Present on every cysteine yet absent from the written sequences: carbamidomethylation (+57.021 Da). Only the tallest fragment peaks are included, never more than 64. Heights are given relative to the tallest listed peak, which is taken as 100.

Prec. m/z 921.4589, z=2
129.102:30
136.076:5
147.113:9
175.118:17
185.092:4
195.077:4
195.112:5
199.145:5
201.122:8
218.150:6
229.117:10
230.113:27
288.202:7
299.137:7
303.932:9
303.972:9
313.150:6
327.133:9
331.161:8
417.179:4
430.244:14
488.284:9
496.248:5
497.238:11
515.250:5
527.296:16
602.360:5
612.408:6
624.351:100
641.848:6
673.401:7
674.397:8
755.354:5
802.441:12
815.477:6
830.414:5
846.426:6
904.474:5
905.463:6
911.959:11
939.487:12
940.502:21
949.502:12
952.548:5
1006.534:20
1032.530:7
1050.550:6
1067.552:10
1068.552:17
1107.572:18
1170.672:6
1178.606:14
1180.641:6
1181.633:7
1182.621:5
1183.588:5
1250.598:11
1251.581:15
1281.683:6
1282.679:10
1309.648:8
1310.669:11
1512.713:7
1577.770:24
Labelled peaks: 624.35 [y5], 129.10 [y1-H2O], 230.11 [b2], 1006.53 [y9], 1107.57 [y10], 527.30 [y4], 1178.61 [y11], 430.24 [y3], 949.50 [y8], 147.11 [y1], 331.16 [b3], 1309.65 [y12], 313.15 [b3-H2O], 515.25 [b5-H2O]
Candidates:
- TQTTTMATGPEVPPPWK: 99%
PTMs: none
Chemical formula: C82H128N20O26S
Explained intensity: 41%
Bonds covered: 11 of 16
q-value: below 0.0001
Neutral mass: 1840.903 Da
Stretches of unproven order: T1-Q2, P10-V12, P15-W16

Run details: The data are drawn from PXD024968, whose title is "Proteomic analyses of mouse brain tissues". Sample origin: Mus musculus. Peptides were produced with trypsin as the protease. Spectra were acquired by HCD fragmentation; the instrument was Q Exactive HF.